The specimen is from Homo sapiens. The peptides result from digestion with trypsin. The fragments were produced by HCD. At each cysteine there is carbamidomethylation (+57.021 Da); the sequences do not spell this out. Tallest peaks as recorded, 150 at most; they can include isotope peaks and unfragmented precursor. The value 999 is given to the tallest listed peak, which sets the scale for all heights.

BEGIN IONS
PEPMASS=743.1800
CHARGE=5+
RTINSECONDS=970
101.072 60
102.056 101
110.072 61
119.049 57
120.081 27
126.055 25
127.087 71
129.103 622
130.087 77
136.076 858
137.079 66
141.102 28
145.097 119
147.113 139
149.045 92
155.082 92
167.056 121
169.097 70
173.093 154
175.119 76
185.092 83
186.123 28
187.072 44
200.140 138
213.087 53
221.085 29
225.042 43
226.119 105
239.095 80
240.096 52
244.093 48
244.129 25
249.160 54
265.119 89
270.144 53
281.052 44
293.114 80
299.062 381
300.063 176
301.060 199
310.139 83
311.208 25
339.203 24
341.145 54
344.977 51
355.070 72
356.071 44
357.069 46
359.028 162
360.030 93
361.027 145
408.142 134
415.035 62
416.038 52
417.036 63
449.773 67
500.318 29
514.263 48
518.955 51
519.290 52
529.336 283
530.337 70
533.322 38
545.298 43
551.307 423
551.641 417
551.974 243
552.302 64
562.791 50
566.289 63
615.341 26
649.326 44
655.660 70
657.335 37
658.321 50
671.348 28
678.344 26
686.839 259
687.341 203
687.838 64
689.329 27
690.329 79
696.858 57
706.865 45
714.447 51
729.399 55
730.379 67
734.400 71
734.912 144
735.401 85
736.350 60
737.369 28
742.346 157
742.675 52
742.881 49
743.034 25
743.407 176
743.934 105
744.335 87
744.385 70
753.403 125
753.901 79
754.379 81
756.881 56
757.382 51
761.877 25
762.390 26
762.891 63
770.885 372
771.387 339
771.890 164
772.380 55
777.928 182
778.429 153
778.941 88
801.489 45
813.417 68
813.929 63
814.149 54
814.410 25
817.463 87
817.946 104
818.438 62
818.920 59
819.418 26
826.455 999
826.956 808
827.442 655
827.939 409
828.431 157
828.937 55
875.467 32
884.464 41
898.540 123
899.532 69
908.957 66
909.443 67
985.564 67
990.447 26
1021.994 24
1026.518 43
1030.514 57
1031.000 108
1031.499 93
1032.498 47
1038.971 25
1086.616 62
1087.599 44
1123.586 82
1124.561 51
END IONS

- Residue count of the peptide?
  It contains 36 residues.

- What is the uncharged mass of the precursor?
  Computed: 3710.864 Da. Method: (m/z − 1.00728) × 5.

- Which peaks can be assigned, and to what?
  {"826.46": "y16++", "136.08": "Y immonium", "826.96": "y16++ 13C", "129.10": "y1-H2O", "551.31": "y16+++", "551.64": "y16+++ 13C", "770.89": "b16++", "771.39": "b16++ 13C", "529.34": "y5", "686.84": "b14++", "551.97": "y16+++ 13C2", "687.34": "b14++ 13C", "777.93": "y15++", "771.89": "b16++ 13C2", "173.09": "b2", "778.43": "y15++ 13C", "147.11": "y1", "200.14": "int AK", "408.14": "int YED", "898.54": "y9", "145.10": "a2", "1031.00": "b20++", "226.12": "b3-H2O", "817.95": "y16-NH3++", "102.06": "E immonium", "1031.50": "b20++ 13C", "155.08": "b2-H2O", "265.12": "int YE-CO", "817.46": "y16-H2O++", "310.14": "int DPP", "185.09": "int SP", "293.11": "int YE", "130.09": "y1-NH3", "530.34": "y5 13C", "169.10": "int PA", "449.77": "y9++", "730.38": "b7", "985.56": "y10", "137.08": "Y immonium 13C", "908.96": "b18++", "687.84": "b14++ 13C2", "1086.62": "y11", "101.07": "Q immonium", "818.92": "b17-NH3++", "729.40": "y14++", "341.15": "int PDQ", "213.09": "int DP", "270.14": "int PAT", "519.29": "y15+++ 13C", "518.96": "y15+++", "714.45": "y7", "658.32": "b13++", "244.09": "int DQ", "514.26": "b16+++", "801.49": "y8", "649.33": "b19+++", "187.07": "int GE", "875.47": "y17-NH3++", "500.32": "b5", "186.12": "int GK", "141.10": "int PA-CO", "615.34": "b6", "819.42": "b17-NH3++ 13C", "761.88": "b16-H2O++", "244.13": "b3", "339.20": "int GPAL", "1021.99": "b20-H2O++"}

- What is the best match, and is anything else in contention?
  TAAKKN[Deamidated]DKEAAGEGPALYEDPPDQKTSPSGKPATLK (confidence 0.99)

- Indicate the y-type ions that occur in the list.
  y1, y5, y7, y8, y9, y10, y11, y14, y15 and y16.

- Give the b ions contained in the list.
  b2, b3, b5, b6, b7, b13, b14, b16, b18, b19 and b20.